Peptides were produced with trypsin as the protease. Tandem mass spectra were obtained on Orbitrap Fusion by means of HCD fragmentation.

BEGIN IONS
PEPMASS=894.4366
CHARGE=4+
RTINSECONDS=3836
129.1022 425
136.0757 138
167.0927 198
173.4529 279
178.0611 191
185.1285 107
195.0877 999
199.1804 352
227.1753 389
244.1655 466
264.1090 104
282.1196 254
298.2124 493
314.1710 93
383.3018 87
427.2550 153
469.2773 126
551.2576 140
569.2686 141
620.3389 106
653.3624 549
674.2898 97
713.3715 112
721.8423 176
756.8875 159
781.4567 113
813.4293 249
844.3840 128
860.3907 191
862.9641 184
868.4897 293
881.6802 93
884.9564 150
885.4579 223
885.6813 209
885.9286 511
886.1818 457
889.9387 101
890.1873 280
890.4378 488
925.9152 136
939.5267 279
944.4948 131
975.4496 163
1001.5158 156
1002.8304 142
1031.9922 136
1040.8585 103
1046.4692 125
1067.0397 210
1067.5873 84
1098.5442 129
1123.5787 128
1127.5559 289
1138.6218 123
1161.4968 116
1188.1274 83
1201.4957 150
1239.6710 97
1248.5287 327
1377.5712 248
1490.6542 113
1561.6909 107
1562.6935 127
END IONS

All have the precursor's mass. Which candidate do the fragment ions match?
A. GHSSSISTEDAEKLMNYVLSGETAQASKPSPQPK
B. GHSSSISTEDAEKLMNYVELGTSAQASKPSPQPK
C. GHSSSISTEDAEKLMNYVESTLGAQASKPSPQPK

The answer is A. The counts of b and y ions that match are 30 for A, 25 for B and 25 for C.

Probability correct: 99%
Peak annotations:
129.1022: y(1)-H2O
136.0757: Imm-Y
167.0927: a(2)
195.0877: b(2)
244.1655: y(2)
264.1090: b(3)-H2O
282.1196: b(3)
469.2773: y(4)
551.2576: b(6)-H2O
569.2686: b(6)
620.3389: y(12)²⁺
653.3624: y(6)
713.3715: y(14)²⁺
721.8423: b(14)²⁺
756.8875: y(15)²⁺
781.4567: y(7)
813.4293: y(16)²⁺
844.3840: b(16)²⁺
862.9641: y(17)²⁺
868.4897: y(8)
889.9387: p-H2O⁴⁺
890.1873: p-NH3⁴⁺
890.4378: p-NH3⁴⁺ 13C
925.9152: b(17)²⁺
939.5267: y(9)
944.4948: y(18)²⁺
975.4496: b(18)²⁺
1001.5158: y(19)²⁺
1002.8304: y(28)³⁺
1031.9922: b(19)²⁺
1067.0397: y(20)²⁺
1067.5873: y(10)
1098.5442: y(31)³⁺
1123.5787: y(21)²⁺
1127.5559: y(32)³⁺
1138.6218: y(11)
1201.4957: b(12)
1239.6710: y(12)